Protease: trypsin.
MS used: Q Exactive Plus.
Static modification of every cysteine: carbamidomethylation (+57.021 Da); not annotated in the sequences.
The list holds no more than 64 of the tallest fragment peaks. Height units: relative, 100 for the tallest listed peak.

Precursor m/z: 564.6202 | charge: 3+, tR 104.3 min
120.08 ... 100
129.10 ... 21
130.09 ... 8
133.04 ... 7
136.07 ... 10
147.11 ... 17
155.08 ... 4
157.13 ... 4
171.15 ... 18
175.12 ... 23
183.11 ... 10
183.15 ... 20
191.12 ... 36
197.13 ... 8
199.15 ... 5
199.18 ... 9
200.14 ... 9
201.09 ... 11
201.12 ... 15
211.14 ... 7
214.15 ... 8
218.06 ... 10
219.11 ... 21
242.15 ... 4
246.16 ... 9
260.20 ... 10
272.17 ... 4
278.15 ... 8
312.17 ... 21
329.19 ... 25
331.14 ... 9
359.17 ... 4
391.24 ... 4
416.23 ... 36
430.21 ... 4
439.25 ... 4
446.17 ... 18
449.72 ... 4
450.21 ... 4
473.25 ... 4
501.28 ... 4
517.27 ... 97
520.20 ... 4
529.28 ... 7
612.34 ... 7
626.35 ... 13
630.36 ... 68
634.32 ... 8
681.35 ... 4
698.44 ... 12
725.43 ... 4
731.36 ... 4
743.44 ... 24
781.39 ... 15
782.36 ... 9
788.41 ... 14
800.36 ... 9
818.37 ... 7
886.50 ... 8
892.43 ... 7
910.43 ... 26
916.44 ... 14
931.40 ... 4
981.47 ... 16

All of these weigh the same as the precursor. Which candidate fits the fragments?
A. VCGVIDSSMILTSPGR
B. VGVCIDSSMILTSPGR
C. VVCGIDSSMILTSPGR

C, i.e. VVCGIDSSMILTSPGR.

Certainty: 0.99
Peak annotations: 517.27 = y5, 630.36 = y6, 416.23 = y4, 329.19 = y3, 743.44 = y7, 175.12 = y1, 312.17 = y3-NH3, 446.17 = internal CGID, 171.15 = a2, 800.36 = b8-H2O, 331.14 = internal CGI, 133.04 = immonium C(cam), 818.37 = b8, 612.34 = y6-H2O, 529.28 = b5, 199.15 = b2, 359.17 = b3, 931.40 = b9-H2O, 430.21 = internal VCGI, 501.28 = a5, 725.43 = y7-H2O